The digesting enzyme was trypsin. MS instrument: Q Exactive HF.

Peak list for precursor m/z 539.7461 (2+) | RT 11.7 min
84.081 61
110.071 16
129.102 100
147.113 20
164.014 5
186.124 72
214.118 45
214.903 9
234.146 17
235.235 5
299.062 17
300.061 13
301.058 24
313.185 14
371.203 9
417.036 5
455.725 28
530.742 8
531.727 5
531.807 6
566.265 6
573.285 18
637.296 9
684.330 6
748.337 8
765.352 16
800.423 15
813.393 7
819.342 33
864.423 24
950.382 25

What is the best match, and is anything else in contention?
  KMMDAMHSK: secure, 99%

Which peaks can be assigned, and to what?
y1 at 147.113 | y2 at 234.146 | y3 at 371.203 | y5 at 573.285 | y7 at 819.342 | y8 at 950.382 | y1-H2O at 129.102 | precursor-H2O^2 at 530.742 | imm(K-NH3) at 84.081 | imm(H) at 110.071
Probable second peptide in the scan: NVVQAGQSM(ox)K [z=2] - b2 at 214.118 | b3 at 313.185 | y6 at 637.296 | y7 at 765.352 | y8 at 864.423